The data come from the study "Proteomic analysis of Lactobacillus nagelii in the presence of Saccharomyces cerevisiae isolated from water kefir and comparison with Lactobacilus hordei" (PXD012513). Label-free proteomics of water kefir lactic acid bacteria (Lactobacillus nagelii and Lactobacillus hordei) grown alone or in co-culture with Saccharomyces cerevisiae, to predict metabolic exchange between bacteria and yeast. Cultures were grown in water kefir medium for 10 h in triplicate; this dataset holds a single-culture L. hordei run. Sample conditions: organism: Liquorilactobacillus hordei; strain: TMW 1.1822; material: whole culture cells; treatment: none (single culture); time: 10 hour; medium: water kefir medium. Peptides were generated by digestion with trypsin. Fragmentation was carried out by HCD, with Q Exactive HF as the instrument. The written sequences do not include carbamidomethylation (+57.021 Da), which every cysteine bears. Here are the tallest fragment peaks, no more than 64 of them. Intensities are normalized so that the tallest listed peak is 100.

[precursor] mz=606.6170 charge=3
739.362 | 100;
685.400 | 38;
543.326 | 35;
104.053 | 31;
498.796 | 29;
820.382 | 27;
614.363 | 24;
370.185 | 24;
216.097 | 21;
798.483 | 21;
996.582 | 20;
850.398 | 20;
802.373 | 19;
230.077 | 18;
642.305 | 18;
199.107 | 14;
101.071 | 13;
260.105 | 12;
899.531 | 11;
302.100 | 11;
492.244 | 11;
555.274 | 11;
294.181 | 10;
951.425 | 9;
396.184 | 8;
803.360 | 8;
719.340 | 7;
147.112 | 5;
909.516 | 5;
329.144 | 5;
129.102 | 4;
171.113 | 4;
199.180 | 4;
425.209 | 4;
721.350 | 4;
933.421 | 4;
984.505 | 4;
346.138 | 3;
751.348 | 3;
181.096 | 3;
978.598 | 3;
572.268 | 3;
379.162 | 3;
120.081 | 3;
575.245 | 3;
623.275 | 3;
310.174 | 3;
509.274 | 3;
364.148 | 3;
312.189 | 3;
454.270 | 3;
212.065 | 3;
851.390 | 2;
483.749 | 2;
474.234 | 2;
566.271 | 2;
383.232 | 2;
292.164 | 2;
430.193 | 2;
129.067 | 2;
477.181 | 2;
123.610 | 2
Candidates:
1. DNVKDFTMQPSGSTYK 99%
Modifications: none | Formula: C78H120N20O28S | Bonds covered: 11 of 15 | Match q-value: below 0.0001 | Protein: ATP-dependent zinc metalloprotease FtsH (ftsH, A0A3S6QMJ7) | Position in protein: 53-68 | Protein's organism: Liquorilactobacillus hordei | Neutral mass: 1816.829 Da | Residues the ladder does not order: D1-N2, K4-D5, G12-T14
Ion assignments:
739.362 | 100 "y7";
685.400 | 38 "?";
543.326 | 35 "?";
104.053 | 31 "M immonium";
498.796 | 29 "?";
820.382 | 27 "b7";
614.363 | 24 "?";
370.185 | 24 "y7^2";
216.097 | 21 "?";
798.483 | 21 "?";
996.582 | 20 "?";
850.398 | 20 "y8-NH3";
802.373 | 19 "b7-H2O";
230.077 | 18 "b2";
642.305 | 18 "y6";
199.107 | 14 "?";
101.071 | 13 "Q immonium";
260.105 | 12 "int(MQ)";
899.531 | 11 "?";
302.100 | 11 "?";
492.244 | 11 "int(KDFT)";
555.274 | 11 "y5";
294.181 | 10 "?";
951.425 | 9 "b8";
396.184 | 8 "?";
803.360 | 8 "b7-NH3";
719.340 | 7 "b6";
147.112 | 5 "y1";
909.516 | 5 "?";
329.144 | 5 "b3";
129.102 | 4 "y1-H2O";
171.113 | 4 "?";
199.180 | 4 "?";
425.209 | 4 "y8-H2O^2";
721.350 | 4 "y7-H2O";
933.421 | 4 "b8-H2O";
984.505 | 4 "?";
346.138 | 3 "int(DFT-H2O)";
751.348 | 3 "?";
181.096 | 3 "?";
978.598 | 3 "?";
572.268 | 3 "b5";
379.162 | 3 "?";
120.081 | 3 "F immonium";
575.245 | 3 "?";
623.275 | 3 "b11-H2O^2";
310.174 | 3 "y2";
509.274 | 3 "?";
364.148 | 3 "int(DFT)";
312.189 | 3 "?";
454.270 | 3 "?";
212.065 | 3 "b2-H2O";
851.390 | 2 "?";
483.749 | 2 "?";
474.234 | 2 "?";
566.271 | 2 "?";
383.232 | 2 "?";
292.164 | 2 "y2-H2O";
430.193 | 2 "int(PSGST)";
129.067 | 2 "?";
477.181 | 2 "?";
123.610 | 2 "?"
Looks chimeric with: TNPTLAAPGTIR/2 at m/z 606.34, with b2 216.10, y5 543.33, y6 614.36, y7 685.40, y8 798.48, y9 899.53, y10 996.58